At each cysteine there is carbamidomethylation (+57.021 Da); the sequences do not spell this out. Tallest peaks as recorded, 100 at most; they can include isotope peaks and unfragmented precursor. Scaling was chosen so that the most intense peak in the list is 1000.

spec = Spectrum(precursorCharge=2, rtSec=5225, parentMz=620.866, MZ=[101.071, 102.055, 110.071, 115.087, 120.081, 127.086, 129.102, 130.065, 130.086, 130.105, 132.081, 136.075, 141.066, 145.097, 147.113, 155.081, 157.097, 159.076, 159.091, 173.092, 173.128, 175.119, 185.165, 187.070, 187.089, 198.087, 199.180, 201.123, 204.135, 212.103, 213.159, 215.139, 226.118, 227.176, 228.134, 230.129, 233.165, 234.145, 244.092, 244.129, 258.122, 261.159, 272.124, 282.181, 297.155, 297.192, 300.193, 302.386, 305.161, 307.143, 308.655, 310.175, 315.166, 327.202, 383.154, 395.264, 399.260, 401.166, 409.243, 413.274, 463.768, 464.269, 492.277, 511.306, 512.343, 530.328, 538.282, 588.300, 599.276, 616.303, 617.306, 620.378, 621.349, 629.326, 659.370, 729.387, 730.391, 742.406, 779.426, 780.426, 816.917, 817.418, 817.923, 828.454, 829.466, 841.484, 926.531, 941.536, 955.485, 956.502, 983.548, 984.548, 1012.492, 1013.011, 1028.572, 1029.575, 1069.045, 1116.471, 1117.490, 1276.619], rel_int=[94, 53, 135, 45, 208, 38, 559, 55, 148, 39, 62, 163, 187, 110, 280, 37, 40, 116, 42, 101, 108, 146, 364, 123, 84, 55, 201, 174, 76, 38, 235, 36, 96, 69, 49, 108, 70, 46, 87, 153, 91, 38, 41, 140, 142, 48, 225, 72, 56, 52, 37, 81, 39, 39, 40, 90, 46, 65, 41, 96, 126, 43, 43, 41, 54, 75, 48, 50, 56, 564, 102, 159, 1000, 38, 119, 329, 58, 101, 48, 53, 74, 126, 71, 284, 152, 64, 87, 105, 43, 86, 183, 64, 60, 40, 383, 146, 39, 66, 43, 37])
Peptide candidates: {"VLSLVIPQSER": "99%"}
PTMs: none
Elemental formula: C55H97N15O17
Bond coverage: 6 of 10
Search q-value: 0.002
Protein match: Bridge-like lipid transfer protein family member 2 (Bltp2, Q5SYL3)
Position in protein: 545-555
Protein's organism: Mus musculus
Observed mass: 1239.717 Da
Residues whose order the peaks leave open: V1-L2, P7-E10
Assigned peaks: imm(Q) (101.071); imm(E) (102.055); y1 (175.119); a2 (185.165); b2 (213.159); b3-H2O (282.181); b3 (300.193); y5^2 (308.655); b4-H2O (395.264); b4 (413.274); b5 (512.343); y5-NH3 (599.276); y5 (616.303); y5+i (617.306); y6 (729.387); y6+i (730.391); y7 (828.454); y7+i (829.466); y8 (941.536); y9 (1028.572); y9+i (1029.575)

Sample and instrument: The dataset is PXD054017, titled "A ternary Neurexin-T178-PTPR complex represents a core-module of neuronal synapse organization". Organisms in this study: Mus musculus and Rattus norvegicus. Recorded for this sample: material: brain membrane fraction; treatment: none (input membranes); method: Q Exactive HF-X, HCD top25. The protein sample was treated with trypsin for digestion. Fragmentation: HCD.